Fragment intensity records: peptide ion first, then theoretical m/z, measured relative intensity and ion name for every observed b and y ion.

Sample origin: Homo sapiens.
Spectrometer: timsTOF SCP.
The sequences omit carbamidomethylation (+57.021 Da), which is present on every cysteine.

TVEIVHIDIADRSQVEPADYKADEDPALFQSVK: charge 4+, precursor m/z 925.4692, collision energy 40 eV
- 330.166	736 [b3]
- 443.250	657 [b4]
- 679.377	959 [b6]
- 721.424	815 [y6]
- 805.907	999 [y14 2+]
- 889.514	703 [y8]
- 1045.032	769 [b19 2+]
- 1206.636	250 [b11]
- 1319.648	158 [y12]

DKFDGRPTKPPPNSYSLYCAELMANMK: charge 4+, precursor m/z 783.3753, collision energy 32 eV
- 354.183	65 [y6 2+]
- 391.198	210 [b3]
- 392.196	118 [y3]
- 418.704	301 [y7 2+]
- 454.222	511 [y8 2+]
- 463.233	334 [y4]
- 506.225	403 [b4]
- 534.238	321 [y9 2+]
- 594.274	999 [y5]
- 615.769	262 [y10 2+]
- 707.358	557 [y6]
- 719.347	95 [b6]
- 769.392	354 [b14 2+]
- 836.400	213 [y7]
- 850.923	79 [b15 2+]
- 894.439	311 [b16 2+]
- 907.438	269 [y8]
- 950.981	272 [b17 2+]
- 1032.513	239 [b18 2+]
- 1067.468	269 [y9]
- 1112.528	390 [b19 2+]
- 1148.047	350 [b20 2+]
- 1212.568	29 [b21 2+]
- 1230.532	167 [y10]

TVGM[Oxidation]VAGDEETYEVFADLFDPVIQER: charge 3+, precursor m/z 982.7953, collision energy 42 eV
- 258.145	456 [b3]
- 304.162	437 [y2]
- 371.216	506 [y6 2+]
- 405.180	428 [b4]
- 432.220	888 [y3]
- 504.249	272 [b5]
- 545.304	299 [y4]
- 575.286	373 [b6]
- 616.320	474 [y10 2+]
- 632.307	525 [b7]
- 644.373	428 [y5]
- 651.838	594 [y11 2+]
- 725.372	387 [y12 2+]
- 741.425	681 [y6]
- 747.334	493 [b8]
- 774.906	424 [y13 2+]
- 856.452	764 [y7]
- 876.377	341 [b9]
- 1003.521	999 [y8]
- 1005.419	359 [b10]
- 1106.467	400 [b11]
- 1116.605	368 [y9]
- 1222.069	460 [y21 2+]
- 1231.632	354 [y10]
- 1302.669	290 [y11]
- 1398.573	433 [b13]
- 1497.641	161 [b14]

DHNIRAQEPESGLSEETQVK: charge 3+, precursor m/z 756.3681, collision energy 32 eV
- 367.136	204 [b3]
- 374.240	396 [y3]
- 410.706	651 [y7 2+]
- 418.212	483 [b7 2+]
- 475.287	300 [y4]
- 480.220	431 [b4]
- 482.733	496 [b8 2+]
- 531.260	539 [b9 2+]
- 595.781	440 [b10 2+]
- 652.322	356 [y12 2+]
- 667.808	360 [b12 2+]
- 716.844	272 [y13 2+]
- 733.373	308 [y6]
- 767.866	619 [b14 2+]
- 820.405	999 [y7]
- 832.387	420 [b15 2+]
- 896.908	372 [b16 2+]
- 933.489	236 [y8]
- 947.432	436 [b17 2+]
- 964.460	340 [b8]
- 990.510	80 [y9]
- 1008.006	332 [y18 2+]
- 1190.555	256 [b10]
- 1303.638	348 [y12]

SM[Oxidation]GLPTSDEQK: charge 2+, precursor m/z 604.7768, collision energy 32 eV
- 235.075	341 [b2]
- 275.171	307 [y2]
- 292.096	999 [b3]
- 404.214	376 [y3]
- 405.180	579 [b4]
- 519.241	165 [y4]
- 606.273	276 [y5]
- 707.321	365 [y6]
- 804.373	840 [y7]
- 805.340	282 [b8]
- 917.457	296 [y8]
- 974.479	279 [y9]

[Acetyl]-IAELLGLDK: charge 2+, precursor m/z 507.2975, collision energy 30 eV
- 262.140	412 [y2]
- 356.182	648 [b3]
- 375.224	999 [y3]
- 432.245	534 [y4]
- 545.329	709 [y5]
- 658.413	442 [y6]
- 787.456	526 [y7]

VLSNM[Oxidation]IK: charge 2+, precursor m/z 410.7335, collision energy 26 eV
- 260.197	601 [y2]
- 407.232	272 [y3]
- 521.275	696 [y4]
- 608.307	999 [y5]
- 721.391	481 [y6]

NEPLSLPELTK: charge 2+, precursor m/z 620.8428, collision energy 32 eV
- 244.093	384 [b2]
- 248.160	421 [y2]
- 361.245	359 [y3]
- 454.230	384 [b4]
- 490.287	297 [y4]
- 541.262	425 [b5]
- 587.340	838 [y5]
- 654.346	314 [b6]
- 700.424	190 [y6]
- 787.456	999 [y7]
- 900.540	190 [y8]
- 997.593	619 [y9]

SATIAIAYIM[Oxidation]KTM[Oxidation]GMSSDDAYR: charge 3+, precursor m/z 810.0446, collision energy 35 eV
- 373.208	826 [b4]
- 444.245	653 [b5]
- 628.366	818 [b7]
- 813.337	708 [y7]
- 900.884	448 [y15 2+]
- 992.944	928 [y17 2+]
- 1028.463	999 [y18 2+]
- 1148.435	692 [y10]

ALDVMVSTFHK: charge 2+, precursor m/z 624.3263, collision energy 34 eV
- 284.172	481 [y2]
- 300.155	585 [b3]
- 399.224	515 [b4]
- 431.240	259 [y3]
- 530.264	308 [b5]
- 532.288	186 [y4]
- 619.320	244 [y5]
- 629.333	128 [b6]
- 716.365	305 [b7]
- 718.388	999 [y6]
- 849.429	478 [y7]
- 948.497	277 [y8]
- 1063.524	323 [y9]

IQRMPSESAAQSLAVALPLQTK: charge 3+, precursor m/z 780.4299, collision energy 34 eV
- 242.150	547 [b2]
- 376.219	430 [y3]
- 398.251	574 [b3]
- 435.276	526 [y8 2+]
- 470.795	489 [y9 2+]
- 489.303	313 [y4]
- 500.748	516 [b9 2+]
- 529.292	399 [b4]
- 536.266	771 [b10 2+]
- 586.356	521 [y5]
- 600.296	595 [b11 2+]
- 634.882	106 [y12 2+]
- 643.812	345 [b12 2+]
- 699.440	664 [y6]
- 700.354	478 [b13 2+]
- 735.872	510 [b14 2+]
- 770.477	468 [y7]
- 820.925	441 [b16 2+]
- 842.419	234 [b7]
- 869.545	303 [y8]
- 877.467	404 [b17 2+]
- 905.999	361 [y18 2+]
- 940.583	999 [y9]
- 1000.488	611 [b9]
- 1053.667	462 [y10]
- 1071.525	553 [b10]
- 1268.757	223 [y12]
- 1286.616	53 [b12]

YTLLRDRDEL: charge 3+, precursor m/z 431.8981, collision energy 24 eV
- 402.204	196 [y6 2+]
- 458.746	686 [y7 2+]
- 515.288	819 [y8 2+]
- 517.275	423 [b8 2+]
- 532.273	416 [y4]
- 565.812	999 [y9 2+]
- 581.796	509 [b9 2+]
- 647.299	356 [y5]

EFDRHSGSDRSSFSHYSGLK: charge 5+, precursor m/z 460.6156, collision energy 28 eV
- 317.218	619 [y3]
- 396.206	281 [y7 2+]
- 404.250	542 [y4]
- 516.213	823 [b9 2+]
- 548.246	408 [b4]
- 567.314	471 [y5]
- 594.263	676 [b10 2+]
- 681.295	999 [b12 2+]
- 685.305	535 [b5]
- 704.373	457 [y6]
- 791.405	485 [y7]
- 798.345	260 [b14 2+]
- 1020.433	190 [b18 2+]

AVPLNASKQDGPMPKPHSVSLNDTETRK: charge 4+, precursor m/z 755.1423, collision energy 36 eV
- 303.214	522 [y2]
- 317.680	716 [y5 2+]
- 404.262	522 [y3]
- 432.215	328 [y7 2+]
- 532.273	588 [y9 2+]
- 533.304	483 [y4]
- 625.323	694 [y11 2+]
- 634.352	450 [y5]
- 653.362	999 [b7]
- 655.332	483 [b13 2+]
- 742.379	716 [y13 2+]
- 749.379	355 [y6]
- 854.952	416 [y15 2+]
- 863.422	322 [y7]
- 976.506	450 [y8]
- 997.510	472 [y18 2+]
- 1021.528	455 [b20 2+]
- 1063.538	394 [y9]
- 1249.638	111 [y11]